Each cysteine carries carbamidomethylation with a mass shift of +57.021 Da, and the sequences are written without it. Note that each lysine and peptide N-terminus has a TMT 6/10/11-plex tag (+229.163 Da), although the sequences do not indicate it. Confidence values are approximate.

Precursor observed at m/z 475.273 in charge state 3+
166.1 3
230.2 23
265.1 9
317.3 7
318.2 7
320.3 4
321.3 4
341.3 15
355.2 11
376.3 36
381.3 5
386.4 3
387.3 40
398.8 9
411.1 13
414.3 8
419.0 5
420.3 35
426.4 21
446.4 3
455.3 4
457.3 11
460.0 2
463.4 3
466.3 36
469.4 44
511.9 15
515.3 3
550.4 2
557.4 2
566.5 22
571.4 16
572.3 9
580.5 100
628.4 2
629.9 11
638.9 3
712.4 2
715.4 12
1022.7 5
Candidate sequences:
1. WVGHSLLHVF 99%
Chemical formula: C67[13C]4H103N16[15N]O14; Monoisotopic mass: 1422.7975 Da; Matched intensity: 55%; Bonds covered: 5 of 9; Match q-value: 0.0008; Source protein: Pseudouridylate synthase RPUSD2 (RPUSD2, Q8IZ73); Protein's organism: Homo sapiens; Order taken from the database: W1-H4
Fragment matches: b8^2+ (580.5), parent-H2O^3+ (469.4), b8^3+ (387.3), b9^3+ (420.3), b8-H2O^2+ (571.4), b7^2+ (511.9), y6 (715.4), b9^2+ (629.9), b4^2+ (355.2), y2 (265.1), b5^2+ (398.8), b7 (1022.7), y1 (166.1), y5 (628.4)

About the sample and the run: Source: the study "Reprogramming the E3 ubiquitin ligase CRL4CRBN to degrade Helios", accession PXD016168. Species: Homo sapiens. For digestion, trypsin was used. Instrument used: Orbitrap Fusion Lumos. Fragmentation used: CID. MS2 resolution: low (0.5 m/z tolerance).